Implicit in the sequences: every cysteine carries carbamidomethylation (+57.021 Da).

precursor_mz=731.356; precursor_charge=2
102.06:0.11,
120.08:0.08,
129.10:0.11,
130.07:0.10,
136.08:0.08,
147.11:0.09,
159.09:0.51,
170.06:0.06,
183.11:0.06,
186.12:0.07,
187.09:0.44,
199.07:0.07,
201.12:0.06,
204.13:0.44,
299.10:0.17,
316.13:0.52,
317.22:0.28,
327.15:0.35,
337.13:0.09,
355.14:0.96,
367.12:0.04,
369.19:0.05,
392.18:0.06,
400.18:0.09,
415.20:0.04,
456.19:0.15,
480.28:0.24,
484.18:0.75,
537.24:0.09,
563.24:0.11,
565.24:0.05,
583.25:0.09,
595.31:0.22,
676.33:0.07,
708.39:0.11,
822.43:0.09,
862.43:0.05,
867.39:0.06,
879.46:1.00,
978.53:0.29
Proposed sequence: (-17.03)-QGWEVGNIDYLGK, 99%
Modifications: cyclisation to pyroglutamate on the N-terminus
Molecular formula: C67H96N16O21
Calculated mass: 1460.6936 Da
Explained intensity: 83%
Backbone bonds with an ion: 10 of 12
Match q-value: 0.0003
Protein's organism: Psylliodes chrysocephalus
Explained peaks: 102.06 is imm. E, 129.10 is y(1)-H2O, 136.08 is imm. Y, 147.11 is y(1), 159.09 is imm. W, 186.12 is y(2)-H2O, 204.13 is y(2), 316.13 is internal WE, 317.22 is y(3), 327.15 is a(3), 337.13 is b(3)-H2O, 355.14 is b(3), 392.18 is internal IDY, 400.18 is internal EVGN, 415.20 is internal WEV, 456.19 is a(4), 480.28 is y(4), 484.18 is b(4), 565.24 is b(5)-H2O, 583.25 is b(5), 595.31 is y(5), 708.39 is y(6), 822.43 is y(7), 862.43 is y(8)-NH3, 867.39 is b(8), 879.46 is y(8), 978.53 is y(9)

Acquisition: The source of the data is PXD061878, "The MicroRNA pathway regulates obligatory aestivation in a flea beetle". The sample originates from Psylliodes chrysocephalus. The sample: material: whole body, adult females (pool of 4). The proteins were cleaved with trypsin. How were the spectra acquired? On Q Exactive, using HCD.